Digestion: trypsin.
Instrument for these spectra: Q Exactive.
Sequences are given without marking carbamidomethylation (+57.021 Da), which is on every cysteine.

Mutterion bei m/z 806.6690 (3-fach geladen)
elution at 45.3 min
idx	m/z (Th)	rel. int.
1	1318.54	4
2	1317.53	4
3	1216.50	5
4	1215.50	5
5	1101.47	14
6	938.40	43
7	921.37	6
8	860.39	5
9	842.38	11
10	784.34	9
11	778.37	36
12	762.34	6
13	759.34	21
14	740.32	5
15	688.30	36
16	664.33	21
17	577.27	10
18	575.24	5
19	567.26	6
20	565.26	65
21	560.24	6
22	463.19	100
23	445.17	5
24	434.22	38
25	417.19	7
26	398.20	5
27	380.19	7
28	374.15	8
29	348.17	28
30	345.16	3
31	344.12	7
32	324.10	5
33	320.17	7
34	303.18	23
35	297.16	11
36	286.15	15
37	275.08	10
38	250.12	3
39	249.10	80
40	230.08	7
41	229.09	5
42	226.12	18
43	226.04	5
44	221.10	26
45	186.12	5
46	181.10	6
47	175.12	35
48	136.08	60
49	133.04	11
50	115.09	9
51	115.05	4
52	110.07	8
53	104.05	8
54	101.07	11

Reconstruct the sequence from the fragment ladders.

The neutral mass is 2416.985 Da for the 3+ precursor at m/z 806.6690.

y series (read from the C-terminus; start 19.018, water plus a proton):
y1 175.12: +156.10 = R
y2 303.18: +128.06 = Q
y3 434.22: +131.04 = M
y4 565.26: +131.04 = M
y5 664.33: +99.07 = V
y6 778.37: +114.04 = N
y7 938.40: +160.03 = C(+57.02)
y8 1101.47: +163.07 = Y
y9 1215.50: +114.03 = N
Last y ion to whole peptide (MH+): 1202.49 = an unread stretch

From a start of one proton (1.007), the b ions read from the N-terminal end:
b2 249.10: +248.09 = a gap, perhaps M(+15.99) + T
b3 348.17: +99.07 = V
b4 463.19: +115.02 = D
b5 560.24: +97.05 = P
b6 688.30: +128.06 = Q
b7 759.34: +71.04 = A
b8 860.39: +101.05 = T
b? 1317.53: +457.14 = an unread stretch

Between the cleavages of b 860.39 and y 1215.50, by the precursor mass: 343.11 = an unread stretch

Result: [gap 248.09]VDPQAT[gap 343.11]NYCNVMMQR, incomplete where a mass is shown.

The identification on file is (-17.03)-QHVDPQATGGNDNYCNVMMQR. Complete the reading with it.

Gap 248.09 -> (-17.03)-QH (248.091)
Gap 343.11 -> GGND (343.113)
Calculated mass 2416.995 Da; observed 2416.985 Da.

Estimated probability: 99%
Annotation:
y1	175.12
y2	303.18
y3	434.22
y4	565.26
y5	664.33
y6	778.37
y7	938.40
y8	1101.47
y9	1215.50
b2	249.10
b3	348.17
b4	463.19
b5	560.24
b6	688.30
b7	759.34
b8	860.39
b13	1317.53
y2-NH3	286.15
y3-NH3	417.19
y7-NH3	921.37
b8-H2O	842.38
a2	221.10
a3	320.17
int(GG)	115.05
int(PQ)	226.12
int(GGN)	229.09
int(ND)	230.08
int(CN)	275.08
int(PQA)	297.16
int(YC)	324.10
int(NDN)	344.12
int(NVM)	345.16
int(CNV)	374.15
int(PQAT)	398.20
imm Q	101.07
imm M	104.05
imm H	110.07
imm C(cam)	133.04
imm Y	136.08
y9 isotope	1216.50
b13 isotope	1318.54